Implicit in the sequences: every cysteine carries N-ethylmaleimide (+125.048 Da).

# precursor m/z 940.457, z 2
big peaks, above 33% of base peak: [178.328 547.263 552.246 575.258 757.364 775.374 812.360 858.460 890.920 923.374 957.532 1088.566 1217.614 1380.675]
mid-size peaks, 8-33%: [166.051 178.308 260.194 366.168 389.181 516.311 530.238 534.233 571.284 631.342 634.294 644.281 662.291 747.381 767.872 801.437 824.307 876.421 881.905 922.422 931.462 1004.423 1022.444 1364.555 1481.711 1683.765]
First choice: VPDSTYEMVGGLDQQIK
Estimated probability: 0.99
Modified residues: none | Formula: C81H130N20O29S | Calculated monoisotopic mass: 1878.9033 Da | Share of listed intensity explained: 47% | Cleavages seen: 12 of 16 | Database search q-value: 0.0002 | Observed mass: 1878.899 Da | Stretches of unproven order: D3-S4, G11-L12, I16-K17
Identified fragments: 260.194 y2 | 516.311 y4 | 631.342 y5 | 801.437 y7 | 858.460 y8 | 957.532 y9 | 1088.566 y10 | 1217.614 y11 | 1380.675 y12 | 1481.711 y13 | 1683.765 y15 | 890.920 y16^2 | 923.374 b8 | 1022.444 b9 | 881.905 y16-H2O^2 | 1004.423 b9-H2O | 931.462 precursor-H2O^2

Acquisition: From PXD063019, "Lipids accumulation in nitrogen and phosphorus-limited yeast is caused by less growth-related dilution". Species in the dataset: Yarrowia lipolytica and Rhodotorula toruloides. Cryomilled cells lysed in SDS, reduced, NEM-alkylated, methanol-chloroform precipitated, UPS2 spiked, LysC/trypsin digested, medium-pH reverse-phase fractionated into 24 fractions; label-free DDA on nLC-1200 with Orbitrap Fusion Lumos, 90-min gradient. Recorded for this sample: strain: IFO0880; material: cells; method: label-free data-dependent acquisition, Orbitrap Fusion Lumos. Digest: trypsin. Spectra were acquired by HCD fragmentation.